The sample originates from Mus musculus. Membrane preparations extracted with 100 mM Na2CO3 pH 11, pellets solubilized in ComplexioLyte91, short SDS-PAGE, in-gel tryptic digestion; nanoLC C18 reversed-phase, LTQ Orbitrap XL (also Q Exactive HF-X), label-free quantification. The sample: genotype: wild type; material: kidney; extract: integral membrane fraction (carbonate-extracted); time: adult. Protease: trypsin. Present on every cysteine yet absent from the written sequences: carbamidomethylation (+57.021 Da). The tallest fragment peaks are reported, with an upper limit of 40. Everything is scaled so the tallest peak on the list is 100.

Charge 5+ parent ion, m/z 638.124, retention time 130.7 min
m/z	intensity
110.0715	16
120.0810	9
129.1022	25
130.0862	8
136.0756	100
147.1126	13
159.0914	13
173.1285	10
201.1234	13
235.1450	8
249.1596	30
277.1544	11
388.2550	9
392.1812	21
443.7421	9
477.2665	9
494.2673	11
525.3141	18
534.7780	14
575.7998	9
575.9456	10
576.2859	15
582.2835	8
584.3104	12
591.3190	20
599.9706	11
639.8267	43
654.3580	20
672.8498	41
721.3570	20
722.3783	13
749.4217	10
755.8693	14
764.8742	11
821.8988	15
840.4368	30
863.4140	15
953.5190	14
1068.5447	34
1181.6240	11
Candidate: KGLSSYLHTYQYSNTVYLDLWEHLQK [99%]
Chemical formula: C148H216N36O43
Intensity explained: 90%
Cleavages seen: 18 of 25
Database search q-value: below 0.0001
Protein: Aminopeptidase N (Anpep, P97449)
Residues: 497-522
Protein's organism: Mus musculus
Observed mass: 3185.584 Da
Order taken from the database: K1-L7, L24-Q25
What each peak is: {"147.1126": "y(1)", "388.2550": "y(3)", "525.3141": "y(4)", "654.3580": "y(5)", "840.4368": "y(6)", "953.5190": "y(7)", "477.2665": "y(7)++", "1068.5447": "y(8)", "534.7780": "y(8)++", "1181.6240": "y(9)", "591.3190": "y(9)++", "672.8498": "y(10)++", "722.3783": "y(11)++", "749.4217": "b(7)", "443.7421": "b(8)++", "494.2673": "b(9)++", "575.7998": "b(10)++", "639.8267": "b(11)++", "721.3570": "b(12)++", "764.8742": "b(13)++", "821.8988": "b(14)++", "129.1022": "y(1)-H2O", "130.0862": "y(1)-NH3", "755.8693": "b(13)-H2O++", "863.4140": "b(15)-H2O++", "173.1285": "internal-LS-CO", "201.1234": "internal-LS", "249.1596": "internal-YL-CO", "277.1544": "internal-YL", "392.1812": "internal-YLD", "110.0715": "H immonium", "136.0756": "Y immonium", "159.0914": "W immonium"}